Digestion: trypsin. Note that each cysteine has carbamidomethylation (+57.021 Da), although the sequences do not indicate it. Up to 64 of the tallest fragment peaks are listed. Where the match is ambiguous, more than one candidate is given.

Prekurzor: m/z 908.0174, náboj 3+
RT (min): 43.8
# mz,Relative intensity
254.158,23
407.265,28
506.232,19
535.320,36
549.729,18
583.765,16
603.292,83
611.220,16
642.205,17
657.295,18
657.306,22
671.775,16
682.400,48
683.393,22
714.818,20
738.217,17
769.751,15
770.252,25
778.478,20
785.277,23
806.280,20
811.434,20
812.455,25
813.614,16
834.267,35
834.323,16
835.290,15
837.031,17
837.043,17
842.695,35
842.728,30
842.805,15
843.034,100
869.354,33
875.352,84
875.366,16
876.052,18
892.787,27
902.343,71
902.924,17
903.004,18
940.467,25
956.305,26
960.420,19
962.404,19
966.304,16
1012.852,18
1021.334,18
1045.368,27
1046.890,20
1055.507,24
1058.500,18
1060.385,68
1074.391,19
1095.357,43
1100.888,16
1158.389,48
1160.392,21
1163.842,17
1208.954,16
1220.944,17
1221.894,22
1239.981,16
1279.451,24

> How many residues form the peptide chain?
Residue count: 21.

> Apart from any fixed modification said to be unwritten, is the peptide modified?
Yes. Modification entry: phosphorylation on S9 and phosphorylation on S10.

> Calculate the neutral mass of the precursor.
2721.030 Da, which is the difference m/z − 1.00728 multiplied by 3.

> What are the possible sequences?
RPDYAPMES[Phospho]S[Phospho]DEEDEEFQFIK, probability 0.98

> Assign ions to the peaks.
{"407.265": "y3", "535.320": "y4", "682.400": "y5", "811.434": "y6", "940.467": "y7", "1055.507": "y8", "657.295": "y10(2+)", "714.818": "y11(2+)", "1060.385": "y16(2+)", "254.158": "b2", "603.292": "b5", "960.420": "b8", "769.751": "b12(2+)", "834.267": "b13(2+)", "956.305": "b15(2+)", "1158.389": "b18(2+)", "583.765": "y9-H2O(2+)", "1046.890": "y17-H3PO4(2+)", "785.277": "b13-H3PO4(2+)", "842.805": "b14-H3PO4(2+)", "1045.368": "b17-H3PO4(2+)", "1279.451": "b20-H2O(2+)", "875.352": "p-H3PO4(3+)", "902.343": "p-NH3(3+)", "770.252": "b12(2+) iso1"}

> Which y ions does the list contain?
y3, y4, y5, y6, y7, y8, y10, y11 and y16.

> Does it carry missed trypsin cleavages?
None were missed.